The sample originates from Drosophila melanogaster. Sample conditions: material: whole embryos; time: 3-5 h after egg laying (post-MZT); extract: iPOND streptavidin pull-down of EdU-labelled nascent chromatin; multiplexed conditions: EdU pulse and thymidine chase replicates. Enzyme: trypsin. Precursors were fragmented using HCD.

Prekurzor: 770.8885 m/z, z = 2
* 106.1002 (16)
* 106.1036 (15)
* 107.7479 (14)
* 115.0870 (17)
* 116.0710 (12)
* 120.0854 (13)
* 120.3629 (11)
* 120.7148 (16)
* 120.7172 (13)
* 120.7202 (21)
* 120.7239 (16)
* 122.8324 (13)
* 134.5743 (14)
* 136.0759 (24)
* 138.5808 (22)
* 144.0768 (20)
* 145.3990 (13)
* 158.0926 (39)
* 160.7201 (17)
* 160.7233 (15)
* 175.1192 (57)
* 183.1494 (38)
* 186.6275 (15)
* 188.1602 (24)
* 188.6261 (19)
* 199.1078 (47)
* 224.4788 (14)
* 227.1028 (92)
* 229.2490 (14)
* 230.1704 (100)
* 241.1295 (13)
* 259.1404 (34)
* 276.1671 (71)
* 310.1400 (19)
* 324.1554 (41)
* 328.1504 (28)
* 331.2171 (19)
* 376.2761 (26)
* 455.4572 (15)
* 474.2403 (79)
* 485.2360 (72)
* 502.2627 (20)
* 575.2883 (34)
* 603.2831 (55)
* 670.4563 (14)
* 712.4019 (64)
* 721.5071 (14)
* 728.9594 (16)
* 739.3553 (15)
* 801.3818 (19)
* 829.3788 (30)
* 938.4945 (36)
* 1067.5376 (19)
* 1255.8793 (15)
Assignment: (tmt)-EDEPEPLPETR (prob. 0.99)
PTMs: a TMT 6/10/11-plex tag on the N-terminus | Formula: C63[13C]4H106N15[15N]O25 | Calculated mass: 1539.7620 Da | Precursor error: +0.3 ppm | Share of listed intensity explained: 64% | Bonds covered: 6 of 10 | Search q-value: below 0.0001 | Protein's organism: Drosophila melanogaster | Precursor neutral mass: 1539.762 Da | Order not shown by the fragments: E1-D2, P4-E5, P6-L7, P8-E9
Annotation:
m/z 175.1192: y1
m/z 276.1671: y2
m/z 502.2627: y4
m/z 712.4019: y6
m/z 938.4945: y8
m/z 1067.5376: y9
m/z 474.2403: b2
m/z 603.2831: b3
m/z 829.3788: b5
m/z 158.0926: y1-NH3
m/z 259.1404: y2-NH3
m/z 485.2360: y4-NH3
m/z 331.2171: a1
m/z 575.2883: a3
m/z 801.3818: a5
m/z 199.1078: internal EP-CO
m/z 227.1028: internal EP
m/z 310.1400: internal PET-H2O
m/z 324.1554: internal PEP
m/z 328.1504: internal PET
m/z 230.1704: tag ion